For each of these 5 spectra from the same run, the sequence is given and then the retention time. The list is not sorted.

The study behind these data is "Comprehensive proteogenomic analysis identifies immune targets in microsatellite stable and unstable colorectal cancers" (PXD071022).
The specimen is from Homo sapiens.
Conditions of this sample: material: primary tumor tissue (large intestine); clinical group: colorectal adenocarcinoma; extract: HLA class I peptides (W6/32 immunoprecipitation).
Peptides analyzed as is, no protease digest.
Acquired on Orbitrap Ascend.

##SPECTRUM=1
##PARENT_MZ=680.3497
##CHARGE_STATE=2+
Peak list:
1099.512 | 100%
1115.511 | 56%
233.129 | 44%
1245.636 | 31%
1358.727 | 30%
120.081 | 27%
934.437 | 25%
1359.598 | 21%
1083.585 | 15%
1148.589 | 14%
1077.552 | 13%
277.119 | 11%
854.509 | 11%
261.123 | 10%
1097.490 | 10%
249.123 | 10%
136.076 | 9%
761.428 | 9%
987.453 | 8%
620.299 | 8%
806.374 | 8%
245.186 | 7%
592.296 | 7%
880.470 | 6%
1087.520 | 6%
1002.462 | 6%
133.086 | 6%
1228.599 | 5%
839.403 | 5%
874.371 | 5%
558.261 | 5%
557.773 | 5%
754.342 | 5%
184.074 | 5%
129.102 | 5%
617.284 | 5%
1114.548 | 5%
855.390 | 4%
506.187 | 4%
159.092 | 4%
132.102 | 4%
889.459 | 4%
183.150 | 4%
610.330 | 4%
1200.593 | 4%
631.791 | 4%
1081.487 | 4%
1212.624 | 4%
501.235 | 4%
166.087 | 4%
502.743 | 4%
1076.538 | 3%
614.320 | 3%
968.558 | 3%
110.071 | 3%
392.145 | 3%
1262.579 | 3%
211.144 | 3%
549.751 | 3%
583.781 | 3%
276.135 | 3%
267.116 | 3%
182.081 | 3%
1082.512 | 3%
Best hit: FEDNPRDLQLL, very high, 99%
Assigned peaks: {"132.102": "y1", "245.186": "y2", "854.509": "y7", "968.558": "y8", "1083.585": "y9", "1212.624": "y10", "277.119": "b2", "392.145": "b3", "506.187": "b4", "874.371": "b7", "987.453": "b8", "1115.511": "b9", "558.261": "b9++", "1228.599": "b10", "549.751": "b9-NH3++", "249.123": "a2", "1087.520": "a9", "610.330": "PRDLQ internal", "120.081": "Imm-F"}
Probably mixed in: PYPFTHHWQF [z=2] - y1 166.087, b2 261.123, y4 617.284, y5 754.342, y6 855.390, y7 1002.462, y8 1099.512, y9 1262.579
tR = 89.6 min

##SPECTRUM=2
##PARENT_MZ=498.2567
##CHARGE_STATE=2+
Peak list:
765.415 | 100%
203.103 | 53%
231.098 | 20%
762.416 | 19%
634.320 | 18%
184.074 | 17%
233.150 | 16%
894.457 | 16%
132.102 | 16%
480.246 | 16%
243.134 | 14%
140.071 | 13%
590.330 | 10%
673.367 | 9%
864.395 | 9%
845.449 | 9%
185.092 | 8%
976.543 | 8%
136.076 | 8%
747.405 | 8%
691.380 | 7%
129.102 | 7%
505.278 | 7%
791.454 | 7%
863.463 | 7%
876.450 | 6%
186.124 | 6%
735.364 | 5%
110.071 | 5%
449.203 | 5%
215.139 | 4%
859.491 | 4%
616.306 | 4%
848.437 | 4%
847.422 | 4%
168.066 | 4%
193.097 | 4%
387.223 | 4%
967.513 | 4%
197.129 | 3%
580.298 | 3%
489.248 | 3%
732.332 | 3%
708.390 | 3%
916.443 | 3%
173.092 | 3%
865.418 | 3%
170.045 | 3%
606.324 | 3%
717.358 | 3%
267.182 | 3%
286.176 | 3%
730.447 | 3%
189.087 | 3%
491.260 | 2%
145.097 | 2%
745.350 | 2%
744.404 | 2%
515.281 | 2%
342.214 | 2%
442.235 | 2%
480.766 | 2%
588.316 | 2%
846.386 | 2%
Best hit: TEGKVGYEL, very high, 99%
Assigned peaks: {"132.102": "y1", "580.298": "y5", "708.390": "y6", "765.415": "y7", "894.457": "y8", "231.098": "b2", "515.281": "b5", "735.364": "b7", "243.134": "y2-H2O", "747.405": "y7-H2O", "876.450": "y8-H2O", "717.358": "b7-H2O", "203.103": "a2", "489.248": "p-H2O++", "186.124": "GK internal", "342.214": "GKVG internal", "449.203": "VGYE internal", "136.076": "Imm-Y"}
Probably mixed in: KYQAVTATL [z=2] - y2 233.150, b4 491.260, b5 590.330, b6 691.380, b7 762.416, b8 863.463
tR = 50.9 min

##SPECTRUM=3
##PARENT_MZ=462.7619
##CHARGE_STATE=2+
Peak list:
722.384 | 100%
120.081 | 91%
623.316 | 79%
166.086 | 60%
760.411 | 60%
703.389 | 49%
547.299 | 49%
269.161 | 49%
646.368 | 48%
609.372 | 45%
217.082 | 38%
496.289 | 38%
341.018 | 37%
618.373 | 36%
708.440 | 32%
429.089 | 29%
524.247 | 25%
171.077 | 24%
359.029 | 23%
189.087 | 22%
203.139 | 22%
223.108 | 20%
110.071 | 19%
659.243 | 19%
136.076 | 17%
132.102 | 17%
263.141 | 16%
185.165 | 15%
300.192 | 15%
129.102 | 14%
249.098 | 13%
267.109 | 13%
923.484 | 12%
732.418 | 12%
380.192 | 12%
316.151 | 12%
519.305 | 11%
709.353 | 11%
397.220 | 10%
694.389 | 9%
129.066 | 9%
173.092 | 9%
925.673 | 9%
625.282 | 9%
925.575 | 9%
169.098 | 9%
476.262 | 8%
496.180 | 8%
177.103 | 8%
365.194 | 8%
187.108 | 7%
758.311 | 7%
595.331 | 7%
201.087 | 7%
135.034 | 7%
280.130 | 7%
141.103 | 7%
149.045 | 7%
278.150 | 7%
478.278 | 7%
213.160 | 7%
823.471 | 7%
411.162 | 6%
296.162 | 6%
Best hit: TDVIVQHL, very high, 99%
Assigned peaks: {"132.102": "y1", "269.161": "y2", "397.220": "y3", "496.289": "y4", "609.372": "y5", "708.440": "y6", "823.471": "y7", "217.082": "b2", "316.151": "b3", "380.192": "y3-NH3", "478.278": "y4-H2O", "189.087": "a2", "365.194": "VQH internal", "110.071": "Imm-H"}
tR = 60.0 min

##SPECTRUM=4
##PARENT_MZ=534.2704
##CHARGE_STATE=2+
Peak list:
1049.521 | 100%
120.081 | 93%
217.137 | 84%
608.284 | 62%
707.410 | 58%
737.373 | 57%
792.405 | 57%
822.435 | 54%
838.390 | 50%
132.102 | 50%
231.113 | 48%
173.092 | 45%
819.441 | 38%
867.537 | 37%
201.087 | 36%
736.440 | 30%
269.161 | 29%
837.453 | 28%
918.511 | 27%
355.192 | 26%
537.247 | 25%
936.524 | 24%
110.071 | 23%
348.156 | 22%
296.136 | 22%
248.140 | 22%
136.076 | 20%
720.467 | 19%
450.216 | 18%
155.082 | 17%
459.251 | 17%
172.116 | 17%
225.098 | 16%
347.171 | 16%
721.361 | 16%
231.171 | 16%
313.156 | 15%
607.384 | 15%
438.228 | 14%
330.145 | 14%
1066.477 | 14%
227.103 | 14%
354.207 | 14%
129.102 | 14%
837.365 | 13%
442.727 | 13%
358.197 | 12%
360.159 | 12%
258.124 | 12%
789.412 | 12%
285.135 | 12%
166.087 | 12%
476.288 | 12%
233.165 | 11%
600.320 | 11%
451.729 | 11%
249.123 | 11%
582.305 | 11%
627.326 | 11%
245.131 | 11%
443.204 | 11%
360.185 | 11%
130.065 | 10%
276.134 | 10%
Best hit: QFALASHFF, very high, 99%
Assigned peaks: {"166.087": "y1", "313.156": "y2", "450.216": "y3", "537.247": "y4", "608.284": "y5", "721.361": "y6", "792.405": "y7", "276.134": "b2", "347.171": "b3", "451.729": "b8++", "258.124": "b2-H2O", "330.145": "b3-NH3", "600.320": "b6-H2O", "737.373": "b7-H2O", "442.727": "b8-H2O++", "248.140": "a2", "296.136": "ASH internal", "443.204": "ASHF internal", "110.071": "Imm-H", "120.081": "Imm-F"}
tR = 105.8 min

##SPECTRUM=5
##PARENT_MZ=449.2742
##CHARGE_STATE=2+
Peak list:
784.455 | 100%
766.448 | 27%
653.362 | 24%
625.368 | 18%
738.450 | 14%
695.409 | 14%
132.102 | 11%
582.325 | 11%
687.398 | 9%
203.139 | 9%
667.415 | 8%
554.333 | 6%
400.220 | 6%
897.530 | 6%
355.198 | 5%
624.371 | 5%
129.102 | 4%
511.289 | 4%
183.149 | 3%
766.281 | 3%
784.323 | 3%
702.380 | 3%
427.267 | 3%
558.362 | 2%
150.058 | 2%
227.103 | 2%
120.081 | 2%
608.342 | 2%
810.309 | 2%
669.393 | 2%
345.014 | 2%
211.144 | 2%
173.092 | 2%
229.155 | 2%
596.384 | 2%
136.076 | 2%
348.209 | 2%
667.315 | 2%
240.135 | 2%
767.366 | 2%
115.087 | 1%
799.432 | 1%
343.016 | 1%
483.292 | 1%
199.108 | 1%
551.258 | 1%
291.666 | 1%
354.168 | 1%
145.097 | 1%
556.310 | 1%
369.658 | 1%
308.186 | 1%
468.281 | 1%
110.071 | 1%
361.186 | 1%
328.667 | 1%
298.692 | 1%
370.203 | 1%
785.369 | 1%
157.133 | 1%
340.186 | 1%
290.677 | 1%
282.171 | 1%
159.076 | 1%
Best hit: LPEKGVAAL, very high, 99%
Assigned peaks: {"132.102": "y1", "203.139": "y2", "558.362": "y6", "687.398": "y7", "784.455": "y8", "211.144": "b2", "340.186": "b3", "468.281": "b4", "624.371": "b6", "695.409": "b7", "348.209": "b7++", "766.448": "b8", "669.393": "y7-H2O", "183.149": "a2", "667.415": "a7", "738.450": "a8", "199.108": "PE-CO internal", "227.103": "PE internal", "355.198": "PEK internal", "511.289": "PEKGV internal", "582.325": "PEKGVA internal"}
tR = 51.5 min